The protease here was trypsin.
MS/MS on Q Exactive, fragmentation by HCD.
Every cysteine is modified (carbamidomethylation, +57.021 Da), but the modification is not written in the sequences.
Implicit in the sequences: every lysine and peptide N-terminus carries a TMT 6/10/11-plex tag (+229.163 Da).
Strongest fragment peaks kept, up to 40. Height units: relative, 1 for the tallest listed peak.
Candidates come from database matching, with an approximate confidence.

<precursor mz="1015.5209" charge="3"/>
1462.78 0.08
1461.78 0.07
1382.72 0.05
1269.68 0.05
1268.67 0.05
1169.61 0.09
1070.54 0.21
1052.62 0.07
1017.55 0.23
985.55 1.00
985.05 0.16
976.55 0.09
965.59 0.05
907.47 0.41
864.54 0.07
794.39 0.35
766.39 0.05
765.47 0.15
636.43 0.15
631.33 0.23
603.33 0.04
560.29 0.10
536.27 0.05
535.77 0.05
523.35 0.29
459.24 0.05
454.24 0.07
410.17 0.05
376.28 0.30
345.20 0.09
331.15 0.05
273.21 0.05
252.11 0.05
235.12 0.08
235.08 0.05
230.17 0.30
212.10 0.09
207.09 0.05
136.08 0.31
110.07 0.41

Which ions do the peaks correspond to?
mz,ion
376.28,y1
523.35,y2
636.43,y3
765.47,y4
864.54,y5
965.59,y6
1052.62,y7
345.20,b1
459.24,b2
560.29,b3
631.33,b4
794.39,b5
907.47,b6
1070.54,b7
1169.61,b8
1268.67,b9
1382.72,b10
1461.78,y11-CH4SO
603.33,a4
766.39,a5
212.10,PN internal
235.12,HP internal
252.11,NH internal
110.07,Imm-H
136.08,Imm-Y
230.17,cleaved tag
1269.68,b9 13C
1462.78,y11-CH4SO 13C

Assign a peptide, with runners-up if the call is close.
{"DNTAYLYVVNHPNM[+15.9949]DSTVEIFK": 0.99}

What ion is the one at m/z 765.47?
m/z 765.47 is identified as y4, representing the last 4 residues (EIFK), charge 1+.

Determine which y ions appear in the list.
y1, y2, y3, y4, y5, y6 and y7.